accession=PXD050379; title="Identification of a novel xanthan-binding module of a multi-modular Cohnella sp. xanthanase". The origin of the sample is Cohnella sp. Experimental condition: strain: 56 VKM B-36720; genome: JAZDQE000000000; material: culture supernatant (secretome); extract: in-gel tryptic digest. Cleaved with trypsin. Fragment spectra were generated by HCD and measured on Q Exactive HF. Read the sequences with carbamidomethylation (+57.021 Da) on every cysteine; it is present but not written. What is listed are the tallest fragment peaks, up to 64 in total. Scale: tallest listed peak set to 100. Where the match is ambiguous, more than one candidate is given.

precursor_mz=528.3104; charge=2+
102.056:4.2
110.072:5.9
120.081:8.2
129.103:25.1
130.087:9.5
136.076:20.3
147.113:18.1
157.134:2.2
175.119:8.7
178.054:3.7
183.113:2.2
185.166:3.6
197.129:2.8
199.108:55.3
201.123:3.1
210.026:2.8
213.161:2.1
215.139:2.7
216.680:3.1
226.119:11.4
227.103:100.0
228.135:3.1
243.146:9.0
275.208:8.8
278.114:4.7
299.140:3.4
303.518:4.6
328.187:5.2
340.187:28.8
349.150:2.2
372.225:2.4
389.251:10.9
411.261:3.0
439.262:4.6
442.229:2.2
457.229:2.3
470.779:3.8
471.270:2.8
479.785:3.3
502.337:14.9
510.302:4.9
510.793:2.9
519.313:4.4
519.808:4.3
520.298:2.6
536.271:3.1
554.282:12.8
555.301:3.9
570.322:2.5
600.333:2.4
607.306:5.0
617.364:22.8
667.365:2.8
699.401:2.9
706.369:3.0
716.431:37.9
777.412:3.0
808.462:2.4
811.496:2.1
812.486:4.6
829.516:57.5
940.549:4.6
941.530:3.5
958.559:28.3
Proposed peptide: PELVDINKK, probability 99%
Modifications: none | Formula: C47H82N12O15 | Intensity explained: 78% | Backbone bonds with an ion: 8 of 8 | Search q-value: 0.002 | Protein: Putative aldouronate transport system substrate-binding protein (DFP98_115177, A0A3D9JN80) | Location: 281-289 | Specificity: one end was not made by the enzyme
Peak assignments:
227.10,b2
829.52,y7
199.11,a2
716.43,y6
340.19,b3
958.56,y8
129.10,y1-H2O
617.36,y5
147.11,y1
502.34,y4
554.28,b5
389.25,y3
130.09,y1-NH3
243.15,internal NK
275.21,y2
328.19,internal LVD
812.49,y7-NH3
940.55,y8-H2O
102.06,imm(E)
470.78,y8-H2O^2+
185.17,internal LV-CO
941.53,y8-NH3
479.79,y8^2+
228.14,internal IN
536.27,b5-H2O
699.40,y6-NH3
667.37,b6
471.27,y8-NH3^2+
372.23,y3-NH3
600.33,y5-NH3
457.23,internal ELVD
442.23,internal VDIN
213.16,internal LV